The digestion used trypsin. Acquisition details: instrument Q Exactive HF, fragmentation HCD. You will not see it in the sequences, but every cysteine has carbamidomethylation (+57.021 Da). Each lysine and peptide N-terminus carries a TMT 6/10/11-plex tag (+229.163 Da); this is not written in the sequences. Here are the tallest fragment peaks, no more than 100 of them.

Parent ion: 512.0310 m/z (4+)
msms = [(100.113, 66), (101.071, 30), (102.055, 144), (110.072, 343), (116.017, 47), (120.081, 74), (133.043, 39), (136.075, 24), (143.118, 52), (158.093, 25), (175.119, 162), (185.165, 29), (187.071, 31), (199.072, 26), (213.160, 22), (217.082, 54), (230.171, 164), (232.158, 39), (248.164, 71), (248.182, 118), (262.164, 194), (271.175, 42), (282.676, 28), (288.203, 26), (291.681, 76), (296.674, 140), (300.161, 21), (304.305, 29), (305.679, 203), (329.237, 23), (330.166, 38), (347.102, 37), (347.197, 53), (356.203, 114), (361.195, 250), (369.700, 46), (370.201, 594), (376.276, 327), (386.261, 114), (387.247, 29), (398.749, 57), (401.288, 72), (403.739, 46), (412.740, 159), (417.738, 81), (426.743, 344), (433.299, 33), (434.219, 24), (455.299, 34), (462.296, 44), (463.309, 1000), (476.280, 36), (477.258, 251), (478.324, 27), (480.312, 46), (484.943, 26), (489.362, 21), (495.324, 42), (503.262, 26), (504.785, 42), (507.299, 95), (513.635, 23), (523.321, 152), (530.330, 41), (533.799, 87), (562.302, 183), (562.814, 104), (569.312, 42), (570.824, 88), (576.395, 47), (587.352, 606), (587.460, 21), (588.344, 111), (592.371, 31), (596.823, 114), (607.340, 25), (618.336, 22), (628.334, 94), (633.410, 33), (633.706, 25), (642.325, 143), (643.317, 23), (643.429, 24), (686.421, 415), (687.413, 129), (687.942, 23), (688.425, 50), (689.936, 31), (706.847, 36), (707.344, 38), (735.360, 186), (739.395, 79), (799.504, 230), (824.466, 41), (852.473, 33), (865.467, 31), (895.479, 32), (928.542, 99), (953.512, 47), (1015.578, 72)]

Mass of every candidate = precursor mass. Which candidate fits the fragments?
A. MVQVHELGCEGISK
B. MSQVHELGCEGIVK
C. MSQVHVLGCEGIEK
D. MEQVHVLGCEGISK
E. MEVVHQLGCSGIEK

A, which is MVQVHELGCEGISK.

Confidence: 99%
Peaks accounted for:
463.309  y2
110.072  immonium H
376.276  y1
477.258  b6²⁺
735.360  b11²⁺
562.302  b8²⁺
230.171  intact tag
412.740  b5²⁺
102.055  immonium E
642.325  b9²⁺
687.413  b4
588.344  b3
533.799  b7²⁺
576.395  y3
953.512  b6
824.466  b5
133.043  immonium C(cam)
232.158  y2²⁺
707.344  b10²⁺ iso1
347.102  int(GCE)
706.847  b10²⁺
633.410  y4
101.071  immonium Q